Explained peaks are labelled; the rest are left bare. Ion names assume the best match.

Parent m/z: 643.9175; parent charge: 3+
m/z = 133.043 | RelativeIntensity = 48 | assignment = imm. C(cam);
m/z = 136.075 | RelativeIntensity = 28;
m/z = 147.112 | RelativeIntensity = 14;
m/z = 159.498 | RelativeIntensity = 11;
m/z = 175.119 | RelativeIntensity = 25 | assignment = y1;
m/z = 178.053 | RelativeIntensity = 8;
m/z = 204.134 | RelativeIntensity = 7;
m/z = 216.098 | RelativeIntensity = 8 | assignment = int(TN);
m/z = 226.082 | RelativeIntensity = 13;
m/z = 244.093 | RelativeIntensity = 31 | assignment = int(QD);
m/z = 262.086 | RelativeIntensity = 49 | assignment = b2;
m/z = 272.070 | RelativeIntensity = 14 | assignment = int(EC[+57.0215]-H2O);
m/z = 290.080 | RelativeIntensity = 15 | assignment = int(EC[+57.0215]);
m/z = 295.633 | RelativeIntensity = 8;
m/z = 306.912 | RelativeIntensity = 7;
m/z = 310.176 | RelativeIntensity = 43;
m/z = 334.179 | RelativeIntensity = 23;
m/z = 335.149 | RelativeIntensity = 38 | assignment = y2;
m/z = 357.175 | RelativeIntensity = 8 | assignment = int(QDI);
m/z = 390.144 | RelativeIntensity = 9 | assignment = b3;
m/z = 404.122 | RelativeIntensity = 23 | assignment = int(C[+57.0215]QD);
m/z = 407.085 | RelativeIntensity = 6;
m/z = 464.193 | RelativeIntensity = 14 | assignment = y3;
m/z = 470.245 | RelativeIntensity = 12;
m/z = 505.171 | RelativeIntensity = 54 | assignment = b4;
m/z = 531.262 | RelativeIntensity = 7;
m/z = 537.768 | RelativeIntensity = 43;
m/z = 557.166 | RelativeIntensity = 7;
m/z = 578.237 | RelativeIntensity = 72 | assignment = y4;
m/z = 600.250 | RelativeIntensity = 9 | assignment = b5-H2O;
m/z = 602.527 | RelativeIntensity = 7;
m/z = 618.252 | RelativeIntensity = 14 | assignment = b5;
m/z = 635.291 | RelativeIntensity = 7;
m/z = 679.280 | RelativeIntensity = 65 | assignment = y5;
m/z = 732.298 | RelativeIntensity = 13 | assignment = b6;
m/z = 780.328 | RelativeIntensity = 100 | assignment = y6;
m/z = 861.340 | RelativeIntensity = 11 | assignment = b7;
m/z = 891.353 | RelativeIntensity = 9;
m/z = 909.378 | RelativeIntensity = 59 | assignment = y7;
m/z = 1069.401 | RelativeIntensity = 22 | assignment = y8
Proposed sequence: TC[+57.0215]QDINEC[+57.0215]ETTNEC[+57.0215]R
Confidence in the match: 0.99
Other candidates: none
Modifications: carbamidomethylation on C2, carbamidomethylation on C8 and carbamidomethylation on C14
Molecular formula: C71H116N24O33S3
Monoisotopic mass: 1928.7299 Da
Precursor mass error: +0.4 ppm
Backbone bonds with an ion: 13 of 14
Observed mass: 1928.731 Da

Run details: The sample analysed here came from Homo sapiens. Sample conditions: material: cerebrospinal fluid. Digestion: trypsin. Run on Q Exactive. Fragment m/z values are singly charged equivalents where a charge could be assigned, and as recorded otherwise.